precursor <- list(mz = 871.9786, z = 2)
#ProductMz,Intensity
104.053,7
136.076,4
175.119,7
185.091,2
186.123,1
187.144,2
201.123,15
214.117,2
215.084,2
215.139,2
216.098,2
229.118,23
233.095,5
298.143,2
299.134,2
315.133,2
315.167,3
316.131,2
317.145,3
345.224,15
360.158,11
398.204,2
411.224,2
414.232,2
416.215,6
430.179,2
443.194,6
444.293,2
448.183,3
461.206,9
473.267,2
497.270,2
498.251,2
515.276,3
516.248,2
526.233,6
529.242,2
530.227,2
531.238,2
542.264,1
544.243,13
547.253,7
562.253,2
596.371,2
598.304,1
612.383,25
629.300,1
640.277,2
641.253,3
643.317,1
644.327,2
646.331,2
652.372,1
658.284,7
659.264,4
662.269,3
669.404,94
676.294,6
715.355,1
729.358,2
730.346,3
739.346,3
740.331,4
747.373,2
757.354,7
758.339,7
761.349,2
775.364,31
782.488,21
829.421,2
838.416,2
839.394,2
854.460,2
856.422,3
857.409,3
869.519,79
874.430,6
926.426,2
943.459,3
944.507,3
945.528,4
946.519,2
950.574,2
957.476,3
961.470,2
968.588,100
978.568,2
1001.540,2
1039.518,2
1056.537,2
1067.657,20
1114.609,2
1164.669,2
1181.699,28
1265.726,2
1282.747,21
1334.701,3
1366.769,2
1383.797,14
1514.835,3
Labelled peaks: {"104.053": "imm M", "175.119": "y1", "186.123": "internal NV-28", "201.123": "a2", "214.117": "internal NV", "215.084": "internal MT-18", "216.098": "internal TN", "229.118": "b2", "233.095": "internal MT", "299.134": "internal TTN-18", "315.167": "internal TNV", "317.145": "internal TTN", "345.224": "y3", "360.158": "b3", "414.232": "internal TNVV", "416.215": "internal TTNV", "443.194": "b4-18", "444.293": "y4", "448.183": "internal MTTN", "461.206": "b4", "544.243": "b5-18", "562.253": "b5", "612.383": "y6", "652.372": "y7-17", "658.284": "b6-18", "659.264": "b6-17", "669.404": "y7", "676.294": "b6", "747.373": "a7", "757.354": "b7-18", "758.339": "b7-17", "775.364": "b7", "782.488": "y8", "856.422": "b8-18", "857.409": "b8-17", "869.519": "y9", "874.430": "b8", "943.459": "b9-18", "950.574": "y10-18", "961.470": "b9", "968.588": "y10", "1056.537": "b10-18", "1067.657": "y11", "1164.669": "y12-17", "1181.699": "y12", "1265.726": "y13-17", "1282.747": "y13", "1366.769": "y14-17", "1383.797": "y14", "1514.835": "y15"}
Best candidate: DIMTTNVVSIGPAVGIR
Confidence in the match: firm
PTMs: none
Molecular formula: C75H131N21O24S
Monoisotopic mass: 1741.9397 Da
Error: +1.7 ppm
Matched intensity: 85%
Bonds covered: 13 of 16
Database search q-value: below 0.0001
Protein: CBS domain-containing protein (pRL90009, Q1M8W5)
Protein positions: 5-21
Taxon: Rhizobium johnstonii
Measured neutral mass: 1741.943 Da
Order not shown by the fragments: D1-I2, P12-A13, G15-I16

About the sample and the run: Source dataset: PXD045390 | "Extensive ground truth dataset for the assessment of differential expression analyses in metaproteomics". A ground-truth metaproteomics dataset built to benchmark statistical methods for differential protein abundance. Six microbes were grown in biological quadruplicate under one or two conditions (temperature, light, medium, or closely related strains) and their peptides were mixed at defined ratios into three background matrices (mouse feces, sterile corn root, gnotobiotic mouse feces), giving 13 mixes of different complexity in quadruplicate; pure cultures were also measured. Enzyme used for proteolysis: trypsin. Fragmentation was carried out by HCD, with Orbitrap Exploris 480 as the instrument.